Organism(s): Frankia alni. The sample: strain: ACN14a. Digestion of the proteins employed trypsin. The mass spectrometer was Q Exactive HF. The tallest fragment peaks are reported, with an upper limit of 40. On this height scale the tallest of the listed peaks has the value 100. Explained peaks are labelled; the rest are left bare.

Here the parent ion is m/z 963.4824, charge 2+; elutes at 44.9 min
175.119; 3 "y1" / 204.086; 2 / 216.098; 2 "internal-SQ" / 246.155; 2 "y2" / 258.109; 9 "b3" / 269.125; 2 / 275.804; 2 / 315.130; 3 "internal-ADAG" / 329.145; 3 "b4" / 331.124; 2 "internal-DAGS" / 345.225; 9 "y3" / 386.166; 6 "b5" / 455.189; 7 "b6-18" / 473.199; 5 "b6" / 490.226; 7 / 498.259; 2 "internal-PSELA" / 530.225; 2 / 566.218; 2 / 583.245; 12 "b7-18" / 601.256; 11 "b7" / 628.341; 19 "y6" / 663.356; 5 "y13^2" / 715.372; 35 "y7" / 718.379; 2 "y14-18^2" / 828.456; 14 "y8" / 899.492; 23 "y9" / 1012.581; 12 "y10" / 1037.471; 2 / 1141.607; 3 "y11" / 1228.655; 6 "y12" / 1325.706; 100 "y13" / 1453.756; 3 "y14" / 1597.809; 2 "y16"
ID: AADAGSQPSELAISPADVAR (0.99)
Precursor error: +0.6 ppm
Matched intensity: 94%
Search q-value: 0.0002
Protein match: Aspartyl/glutamyl-tRNA(Asn/Gln) amidotransferase subunit B (gatB, Q0RDI4)
Residues: 382-401
Species: Frankia alni
Residues whose order the peaks leave open: A1-D3, P15-D17